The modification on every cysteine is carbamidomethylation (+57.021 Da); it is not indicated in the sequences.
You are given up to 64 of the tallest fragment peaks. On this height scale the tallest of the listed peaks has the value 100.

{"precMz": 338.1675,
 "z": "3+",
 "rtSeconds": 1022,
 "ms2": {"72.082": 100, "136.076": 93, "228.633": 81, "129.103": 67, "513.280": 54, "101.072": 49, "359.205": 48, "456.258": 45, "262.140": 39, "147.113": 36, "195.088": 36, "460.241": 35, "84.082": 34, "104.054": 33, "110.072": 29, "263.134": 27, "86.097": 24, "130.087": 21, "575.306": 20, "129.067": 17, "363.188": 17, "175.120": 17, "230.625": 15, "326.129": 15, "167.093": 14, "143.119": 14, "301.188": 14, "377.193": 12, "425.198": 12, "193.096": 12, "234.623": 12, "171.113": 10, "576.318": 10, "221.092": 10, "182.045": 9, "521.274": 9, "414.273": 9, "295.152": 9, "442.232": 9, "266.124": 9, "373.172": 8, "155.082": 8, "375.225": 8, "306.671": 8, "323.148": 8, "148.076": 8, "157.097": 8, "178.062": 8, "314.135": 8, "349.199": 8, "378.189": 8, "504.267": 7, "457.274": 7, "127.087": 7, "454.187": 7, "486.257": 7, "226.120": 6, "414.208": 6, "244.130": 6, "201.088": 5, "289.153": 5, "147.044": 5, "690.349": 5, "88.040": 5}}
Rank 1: GAGHMVPTDK
Probability: 99%
Modified residues: none
Chemical formula: C42H69N13O14S
Error: -0.1 ppm
Share of listed intensity explained: 46%
Cleavages seen: 8 of 9
Protein: Lysosomal protective protein (CTSA, P10619)
Protein's organism: Homo sapiens
Marked peaks:
  72.082 V immonium
  84.082 K-17 immonium
  88.040 D immonium
  101.072 a2
  104.054 M immonium
  110.072 H immonium
  129.067 b2
  129.103 y1-18
  130.087 y1-17
  147.113 y1
  230.625 y4(2+)
  244.130 y2-18
  262.140 y2
  266.124 internal AGH
  295.152 a4
  314.135 internal PTD
  323.148 b4
  326.129 internal GHM
  363.188 y3
  414.208 y7(2+)
  425.198 internal GHMV
  442.232 y4-18
  454.187 b5
  460.241 y4
  690.349 y6

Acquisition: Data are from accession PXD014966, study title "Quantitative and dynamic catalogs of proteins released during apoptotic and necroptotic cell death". The sample originates from Homo sapiens. Urea denaturation and sonication, DTT reduction, iodoacetamide alkylation, LysC/trypsin overnight digestion, C18 StageTip cleanup; label-free LC-MS/MS on Orbitrap instruments. Conditions of this sample: time: 7 h; method: label-free. Proteins were cut into peptides with trypsin. The peptide ions were fragmented by HCD.